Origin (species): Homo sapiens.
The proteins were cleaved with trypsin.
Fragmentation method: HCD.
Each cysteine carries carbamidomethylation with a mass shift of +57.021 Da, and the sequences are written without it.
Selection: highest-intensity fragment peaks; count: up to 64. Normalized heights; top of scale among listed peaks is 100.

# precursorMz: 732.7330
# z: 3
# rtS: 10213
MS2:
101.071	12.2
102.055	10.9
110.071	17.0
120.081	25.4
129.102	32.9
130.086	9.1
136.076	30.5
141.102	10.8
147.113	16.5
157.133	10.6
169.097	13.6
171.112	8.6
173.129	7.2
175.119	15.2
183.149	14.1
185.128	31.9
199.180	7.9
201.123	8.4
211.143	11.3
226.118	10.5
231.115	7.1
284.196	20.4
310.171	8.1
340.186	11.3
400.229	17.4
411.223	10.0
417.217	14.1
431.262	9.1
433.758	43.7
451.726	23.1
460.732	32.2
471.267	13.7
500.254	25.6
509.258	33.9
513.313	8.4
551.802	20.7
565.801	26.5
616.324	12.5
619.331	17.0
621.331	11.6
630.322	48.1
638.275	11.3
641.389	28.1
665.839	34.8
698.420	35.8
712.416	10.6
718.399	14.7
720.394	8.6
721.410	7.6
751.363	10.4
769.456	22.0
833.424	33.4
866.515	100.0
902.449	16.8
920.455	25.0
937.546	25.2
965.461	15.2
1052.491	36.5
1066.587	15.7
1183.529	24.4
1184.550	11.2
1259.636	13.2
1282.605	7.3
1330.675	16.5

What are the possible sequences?
- [Gln->pyro-Glu]-QRLTHVDSPLEAPAGPLGQVK (confidence 99%)

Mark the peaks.
- imm. Q, 101.07
- imm. E, 102.06
- imm. H, 110.07
- y1-H2O, 129.10
- y1-NH3, 130.09
- internal AP-CO, 141.10
- y1, 147.11
- internal AP, 169.10
- internal LG, 171.11
- internal PL-CO, 183.15
- internal PL, 211.14
- internal PAG, 226.12
- b5++, 310.17
- internal PLE, 340.19
- internal PLEA, 411.22
- b7++, 417.22
- y4, 431.26
- y9++, 433.76
- b8-H2O++, 451.73
- b8++, 460.73
- b9-H2O++, 500.25
- b9++, 509.26
- b10++, 565.80
- b5, 619.33
- b11++, 630.32
- b12++, 665.84
- y7, 698.42
- b6, 718.40
- y8, 769.46
- b7, 833.42
- y9, 866.52
- b8-H2O, 902.45
- b8, 920.46
- y10, 937.55
- y11, 1066.59
- b11, 1259.64
- b12, 1330.68

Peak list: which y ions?
y1, y4, y7, y8, y9, y10 and y11.

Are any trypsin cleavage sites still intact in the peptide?
Cleavage was missed after R2, for a total of 1.

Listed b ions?
b5, b6, b7, b8, b9, b10, b11 and b12.

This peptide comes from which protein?
Extended synaptotagmin-1 (ESYT1, Q9BSJ8), residues 956 to 976.